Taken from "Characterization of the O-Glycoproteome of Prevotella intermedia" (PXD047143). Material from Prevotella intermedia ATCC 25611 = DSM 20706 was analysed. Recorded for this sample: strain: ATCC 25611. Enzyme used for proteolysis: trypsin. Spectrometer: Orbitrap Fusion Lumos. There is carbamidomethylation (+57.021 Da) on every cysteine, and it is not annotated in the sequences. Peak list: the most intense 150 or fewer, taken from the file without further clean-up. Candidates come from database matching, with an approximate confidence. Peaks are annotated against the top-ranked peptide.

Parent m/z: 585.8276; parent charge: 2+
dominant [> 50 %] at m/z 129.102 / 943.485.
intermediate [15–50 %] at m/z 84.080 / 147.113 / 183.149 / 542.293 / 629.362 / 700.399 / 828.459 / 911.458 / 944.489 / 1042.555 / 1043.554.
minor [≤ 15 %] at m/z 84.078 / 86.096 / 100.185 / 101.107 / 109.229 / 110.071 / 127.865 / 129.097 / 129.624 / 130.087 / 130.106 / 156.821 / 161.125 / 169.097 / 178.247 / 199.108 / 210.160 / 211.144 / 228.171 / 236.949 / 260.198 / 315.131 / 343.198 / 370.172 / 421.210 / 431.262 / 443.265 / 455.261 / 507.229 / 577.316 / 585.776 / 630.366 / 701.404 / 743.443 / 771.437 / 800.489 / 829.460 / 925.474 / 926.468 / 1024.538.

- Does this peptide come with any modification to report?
  No, none.

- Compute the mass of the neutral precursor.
  It is 1169.641 Da, since (m/z − 1.00728) × 2 gives that value.

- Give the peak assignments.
  y(1) at 147.113 | y(2) at 260.198 | y(4) at 431.262 | y(6) at 629.362 | y(7) at 700.399 | y(8) at 771.437 | y(9) at 828.459 | y(10) at 943.485 | y(11) at 1042.555 | b(2) at 228.171 | b(3) at 343.198 | b(6) at 542.293 | b(10) at 911.458 | b(11) at 1024.538 | y(1)-H2O at 129.102 | y(1)-NH3 at 130.087 | y(10)-H2O at 925.474 | b(2)-H2O at 210.160 | b(2)-NH3 at 211.144 | a(1) at 101.107 | prec-NH3(2+) at 577.316 | int(AP) at 169.097 | int(PT) at 199.108 | int(DGAA) at 315.131 | int(PTGN) at 370.172 | imm(K-NH3) at 84.080 | imm(L/I) at 86.096 | y(1)-H2O isotope at 130.106 | y(6) isotope at 630.366 | y(7) isotope at 701.404 | y(9) isotope at 829.460 | y(10) isotope at 944.489 | y(11) isotope at 1043.554

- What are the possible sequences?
  KVDGAAPTGNIK
Match probability: 99%

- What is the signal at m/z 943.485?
  That peak, m/z 943.485, is y(10): the last 10 residues (DGAAPTGNIK), charge 1+.